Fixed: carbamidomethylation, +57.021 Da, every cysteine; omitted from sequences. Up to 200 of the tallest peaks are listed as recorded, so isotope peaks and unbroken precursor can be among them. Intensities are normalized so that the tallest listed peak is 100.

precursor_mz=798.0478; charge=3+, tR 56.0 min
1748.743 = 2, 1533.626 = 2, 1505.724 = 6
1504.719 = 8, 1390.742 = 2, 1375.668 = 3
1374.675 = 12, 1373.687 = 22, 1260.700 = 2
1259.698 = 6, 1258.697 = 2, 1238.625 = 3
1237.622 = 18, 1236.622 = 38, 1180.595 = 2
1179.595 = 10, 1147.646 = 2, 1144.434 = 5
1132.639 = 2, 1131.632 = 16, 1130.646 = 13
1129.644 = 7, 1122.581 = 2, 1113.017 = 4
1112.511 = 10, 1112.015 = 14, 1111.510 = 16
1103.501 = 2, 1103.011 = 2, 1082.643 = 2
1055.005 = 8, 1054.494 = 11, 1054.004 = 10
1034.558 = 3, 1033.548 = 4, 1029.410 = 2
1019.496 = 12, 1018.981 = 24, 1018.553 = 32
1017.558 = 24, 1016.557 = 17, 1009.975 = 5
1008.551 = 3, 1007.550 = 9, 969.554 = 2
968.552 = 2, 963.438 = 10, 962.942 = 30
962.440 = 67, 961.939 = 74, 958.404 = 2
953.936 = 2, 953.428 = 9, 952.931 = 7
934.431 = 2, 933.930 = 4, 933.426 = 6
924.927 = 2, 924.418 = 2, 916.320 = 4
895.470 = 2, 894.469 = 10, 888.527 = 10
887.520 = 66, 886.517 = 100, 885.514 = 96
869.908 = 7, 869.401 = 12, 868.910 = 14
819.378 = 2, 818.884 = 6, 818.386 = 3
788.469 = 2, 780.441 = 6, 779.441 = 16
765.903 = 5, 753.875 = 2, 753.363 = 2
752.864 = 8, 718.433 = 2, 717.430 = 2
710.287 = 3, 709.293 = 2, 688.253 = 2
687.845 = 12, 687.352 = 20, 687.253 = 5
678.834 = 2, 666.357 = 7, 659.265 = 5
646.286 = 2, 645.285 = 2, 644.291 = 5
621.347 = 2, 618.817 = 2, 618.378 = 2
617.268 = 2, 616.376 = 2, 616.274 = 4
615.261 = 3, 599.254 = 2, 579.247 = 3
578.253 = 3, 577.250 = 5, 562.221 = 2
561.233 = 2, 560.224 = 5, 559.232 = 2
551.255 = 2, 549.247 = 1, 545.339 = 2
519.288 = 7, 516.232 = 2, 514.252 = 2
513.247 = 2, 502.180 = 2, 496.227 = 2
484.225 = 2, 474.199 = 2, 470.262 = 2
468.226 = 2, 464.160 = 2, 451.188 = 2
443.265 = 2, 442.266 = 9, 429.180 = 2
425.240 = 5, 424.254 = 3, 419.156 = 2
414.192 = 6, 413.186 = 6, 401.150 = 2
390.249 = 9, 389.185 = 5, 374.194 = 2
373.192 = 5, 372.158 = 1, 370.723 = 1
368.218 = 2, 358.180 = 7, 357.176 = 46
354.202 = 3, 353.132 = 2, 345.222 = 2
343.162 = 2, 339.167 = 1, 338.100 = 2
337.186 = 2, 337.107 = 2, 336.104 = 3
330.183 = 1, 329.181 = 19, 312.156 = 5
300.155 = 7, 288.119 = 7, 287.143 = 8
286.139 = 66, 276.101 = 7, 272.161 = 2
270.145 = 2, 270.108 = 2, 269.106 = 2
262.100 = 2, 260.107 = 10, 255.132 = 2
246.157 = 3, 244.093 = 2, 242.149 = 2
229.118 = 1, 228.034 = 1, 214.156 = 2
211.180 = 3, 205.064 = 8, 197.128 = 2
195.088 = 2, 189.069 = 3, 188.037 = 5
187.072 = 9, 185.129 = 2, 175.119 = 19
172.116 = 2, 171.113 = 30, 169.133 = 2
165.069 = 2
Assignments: 175.119 [y1 +R], 390.249 [y3 +SK], 519.288 [y4 +E], 666.357 [y5 +F], 779.441 [y6 +L], 894.469 [y7 +D], 1007.550 [y8 +I], 1122.581 [y9 +D], 1179.595 [y10 +G], 1236.622 [y11 +G], 618.817 [y11^2], 1373.687 [y12 +H], 1504.719 [y13 +M], 752.864 [y13^2], 818.386 [y14^2 +M], 868.910 [y15^2 +T], 933.426 [y16^2 +E], 961.939 [y17^2 +G], 1054.004 [y19^2 +AI], 1111.510 [y20^2 +D], 171.113 [b2 +GL], 286.139 [b3 +D], 357.176 [b4 +A], 470.262 [b5 +I], 678.834 [y12-NH3^2], 924.418 [y16-H2O^2], 952.931 [y17-H2O^2], 953.428 [y17-NH3^2], 1009.975 [y18-NH3^2], 1103.011 [y20-NH3^2], 339.167 [b4-H2O], 329.181 [a4], 442.266 [a5], 185.129 [int(AI)], 187.072 [int(DA)], 195.088 [int(HG)], 229.118 [int(LD)], 242.149 [int(AIG)], 269.106 [int(MH)], 270.108 [int(GET-H2O)], 288.119 [int(GET)], 300.155 [int(LDA)], 343.162 [int(GGDI)], 419.156 [int(GETM)], 172.116 [b2 13C], 287.143 [b3 13C], 330.183 [a4 13C], 358.180 [b4 13C], 443.265 [a5 13C], 753.363 [y13^2 13C], 780.441 [y6 13C], 895.470 [y7 13C], 924.927 [y16-H2O^2 13C], 933.930 [y16^2 13C], 934.431 [y16^2 13C2], 953.936 [y17-NH3^2 13C], 962.440 [y17^2 13C], 962.942 [y17^2 13C2], 963.438 [y17^2 13C3], 1008.551 [y8 13C], 1112.015 [y20^2 13C], 1112.511 [y20^2 13C2], 1113.017 [y20^2 13C3], 1180.595 [y10 13C], 1237.622 [y11 13C], 1238.625 [y11 13C2], 1505.724 [y13 13C]
Suggested sequence: GLDAIGETMMHGGDIDLFESKR (prob. 99%)
Mods: none | Chemical formula: C101H162N28O35S2 | Monoisotopic mass: 2391.1199 Da | Share of listed intensity explained: 49% | Source protein: 3-isopropylmalate dehydratase small subunit (leuD, B8GY65) | Protein positions: 172-193 | Residues the ladder does not order: G1-L2, S20-K21
Probable second peptide in the scan: GM[Oxidation]MQLMPATASLVAR/2 at m/z 796.90, with 205.064 [b2], 246.157 [y2], 336.104 [b3], 345.222 [y3], 464.160 [b4], 545.339 [y5], 577.250 [b5], 616.376 [y6], 717.430 [y7], 885.514 [y9], 1016.557 [y10], 1129.644 [y11]

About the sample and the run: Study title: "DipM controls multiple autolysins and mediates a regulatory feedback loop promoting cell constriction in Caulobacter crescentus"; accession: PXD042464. The sample derives from Caulobacter vibrioides. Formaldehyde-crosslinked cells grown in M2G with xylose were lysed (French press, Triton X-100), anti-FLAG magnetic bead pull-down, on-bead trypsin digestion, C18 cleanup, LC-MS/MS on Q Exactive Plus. Sample details: strain: NA1000 derivative; material: cells; extract: anti-FLAG co-immunoprecipitation after formaldehyde crosslinking. Protease for the digest: trypsin. Instrument: Q Exactive Plus, HCD.